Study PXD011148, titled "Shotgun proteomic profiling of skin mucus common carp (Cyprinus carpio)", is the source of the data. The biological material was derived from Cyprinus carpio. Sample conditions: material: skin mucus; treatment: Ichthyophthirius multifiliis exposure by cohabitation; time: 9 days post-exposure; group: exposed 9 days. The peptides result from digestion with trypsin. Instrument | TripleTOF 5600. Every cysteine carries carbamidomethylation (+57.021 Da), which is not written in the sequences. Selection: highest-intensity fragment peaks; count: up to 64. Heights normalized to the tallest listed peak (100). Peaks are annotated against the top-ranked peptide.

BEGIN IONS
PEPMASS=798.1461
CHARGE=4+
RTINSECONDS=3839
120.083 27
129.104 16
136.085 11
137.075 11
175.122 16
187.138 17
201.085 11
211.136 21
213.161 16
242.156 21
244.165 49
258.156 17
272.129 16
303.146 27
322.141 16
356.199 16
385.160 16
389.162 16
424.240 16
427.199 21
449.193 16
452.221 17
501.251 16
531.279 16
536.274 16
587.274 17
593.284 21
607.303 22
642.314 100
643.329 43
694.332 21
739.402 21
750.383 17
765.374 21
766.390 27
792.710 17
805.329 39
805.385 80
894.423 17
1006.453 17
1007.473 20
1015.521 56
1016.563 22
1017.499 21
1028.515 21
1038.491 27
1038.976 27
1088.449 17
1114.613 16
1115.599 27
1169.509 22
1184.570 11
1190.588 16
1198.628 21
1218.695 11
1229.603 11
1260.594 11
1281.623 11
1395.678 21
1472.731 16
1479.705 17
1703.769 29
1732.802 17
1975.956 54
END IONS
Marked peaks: 244.17: y2+; 258.16: b2+; 536.27: y4+; 593.28: y5+; 642.31: b6+; 694.33: y6+; 765.37: y7+; 805.39: b7+; 894.42: y8+; 1006.45: y9-NH3+; 1015.52: b9+; 1038.49: y18++; 1184.57: y21-NH3++; 1198.63: b11-NH3+
Top candidate: TRPATDYPLVTPNEERNVLEEATGYEPK
Est. probability: 0.90
Modifications: none; Chemical formula: C139H217N37O49; Error: -2.3 ppm; Share of listed intensity explained: 33%; Backbone bonds with an ion: 11 of 27; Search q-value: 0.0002; Taxon: Cyprinus carpio; Order taken from the database: T1-R2, P3-D6, P8-L9, T11-E20, Y25-E26, P27-K28